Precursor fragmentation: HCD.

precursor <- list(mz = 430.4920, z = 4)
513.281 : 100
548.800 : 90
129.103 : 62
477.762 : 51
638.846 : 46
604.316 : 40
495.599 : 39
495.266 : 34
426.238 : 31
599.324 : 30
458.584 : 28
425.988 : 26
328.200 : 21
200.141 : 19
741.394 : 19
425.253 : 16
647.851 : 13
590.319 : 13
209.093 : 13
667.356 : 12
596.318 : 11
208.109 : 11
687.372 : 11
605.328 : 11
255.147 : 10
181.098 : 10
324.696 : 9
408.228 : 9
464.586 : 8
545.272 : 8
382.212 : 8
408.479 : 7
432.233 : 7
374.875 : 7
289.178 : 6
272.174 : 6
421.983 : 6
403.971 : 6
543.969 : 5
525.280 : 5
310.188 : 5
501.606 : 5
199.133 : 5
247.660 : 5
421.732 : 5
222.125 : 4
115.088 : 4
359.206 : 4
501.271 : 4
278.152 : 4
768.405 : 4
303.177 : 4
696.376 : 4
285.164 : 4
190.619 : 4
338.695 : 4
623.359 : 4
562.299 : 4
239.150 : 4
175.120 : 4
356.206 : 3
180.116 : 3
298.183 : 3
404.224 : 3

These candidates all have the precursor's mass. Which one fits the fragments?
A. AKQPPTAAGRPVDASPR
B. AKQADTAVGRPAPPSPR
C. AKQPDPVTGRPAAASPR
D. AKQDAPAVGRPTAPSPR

It is A, AKQPPTAAGRPVDASPR.

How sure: 99%
Fragment assignments: 513.281 (y10^2+), 548.800 (y11^2+), 477.762 (y9^2+), 638.846 (y13-18^2+), 426.238 (prec-17^4+), 599.324 (y12^2+), 425.988 (prec-18^4+), 328.200 (b3), 200.141 (b2), 741.394 (y7), 425.253 (b4), 647.851 (y13^2+), 590.319 (y12-18^2+), 687.372 (y14-18^2+), 255.147 (y2-17), 408.228 (b4-17), 464.586 (y14^3+), 545.272 (y5), 432.233 (y13^3+), 272.174 (y2), 310.188 (b3-18), 359.206 (y3), 303.177 (b6-18^2+), 696.376 (y14^2+), 338.695 (b7-18^2+), 623.359 (b6), 175.120 (y1), 356.206 (int AAGR)